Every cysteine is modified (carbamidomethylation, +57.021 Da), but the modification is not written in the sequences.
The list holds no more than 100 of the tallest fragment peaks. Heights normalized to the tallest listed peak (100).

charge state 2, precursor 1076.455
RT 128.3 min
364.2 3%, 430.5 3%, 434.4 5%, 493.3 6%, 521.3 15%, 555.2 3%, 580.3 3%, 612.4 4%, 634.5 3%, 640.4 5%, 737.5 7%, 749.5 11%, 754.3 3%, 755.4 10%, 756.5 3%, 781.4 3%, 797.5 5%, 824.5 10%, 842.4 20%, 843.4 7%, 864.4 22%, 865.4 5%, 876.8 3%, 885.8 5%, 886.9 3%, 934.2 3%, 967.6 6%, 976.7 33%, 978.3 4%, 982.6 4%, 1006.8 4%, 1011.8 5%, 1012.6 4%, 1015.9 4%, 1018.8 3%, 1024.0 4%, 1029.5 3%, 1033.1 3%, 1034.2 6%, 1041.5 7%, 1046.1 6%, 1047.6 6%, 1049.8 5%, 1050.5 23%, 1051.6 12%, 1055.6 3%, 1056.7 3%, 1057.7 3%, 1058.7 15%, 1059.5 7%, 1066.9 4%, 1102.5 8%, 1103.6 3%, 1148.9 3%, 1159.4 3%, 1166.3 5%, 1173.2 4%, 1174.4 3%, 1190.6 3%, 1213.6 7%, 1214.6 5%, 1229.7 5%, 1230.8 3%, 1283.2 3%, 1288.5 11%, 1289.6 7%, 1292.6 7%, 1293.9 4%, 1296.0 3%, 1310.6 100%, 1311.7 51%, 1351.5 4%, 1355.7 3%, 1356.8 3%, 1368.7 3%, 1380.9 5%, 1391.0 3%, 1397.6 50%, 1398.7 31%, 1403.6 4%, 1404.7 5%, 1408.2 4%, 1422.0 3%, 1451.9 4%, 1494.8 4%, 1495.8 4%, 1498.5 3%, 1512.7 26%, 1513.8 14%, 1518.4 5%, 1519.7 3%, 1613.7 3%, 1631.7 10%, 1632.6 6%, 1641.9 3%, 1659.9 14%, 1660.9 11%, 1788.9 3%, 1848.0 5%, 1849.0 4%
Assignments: {"y5": 521.3, "y6": 634.5, "y7": 749.5, "y8": 864.4, "y9": 1050.5, "y10": 1213.6, "y11": 1310.6, "y12": 1397.6, "y13": 1512.7, "y14": 1659.9, "y15": 1788.9, "y16++": 976.7, "b3": 364.2, "b4": 493.3, "b5": 640.4, "b6": 755.4, "b7": 842.4, "b9": 1102.5, "b10": 1288.5, "b11": 1403.6, "b13": 1631.7, "y11-H2O": 1292.6, "b6-H2O": 737.5, "b7-H2O": 824.5, "b13-H2O": 1613.7, "a5": 612.4, "b6 isotope": 756.5, "b7 isotope": 843.4, "y8 isotope": 865.4, "y9 isotope": 1051.6, "b9 isotope": 1103.6, "y10 isotope": 1214.6, "b10 isotope": 1289.6, "y11 isotope": 1311.7, "y12 isotope": 1398.7, "y13 isotope": 1513.8, "b13 isotope": 1632.6, "y14 isotope": 1660.9}
Proposed sequence: AEYEFDSPYWDDISESAK
Confidence in the match: high, 99%
Runners-up: none in contention
Modified residues: none | Molecular formula: C97H130N20O36 | Matched intensity: 69% | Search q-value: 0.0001 | Order not fixed by the main ion series: A1-E2, S14-K18

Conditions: The origin of the sample is Magallana gigas. The sample: material: gill mitochondria; extract: phosphoprotein-enriched mitochondrial proteins. Cleaved with trypsin. Fragmentation mode: CID. Fragments were measured at unit resolution, so match them within 0.5 m/z.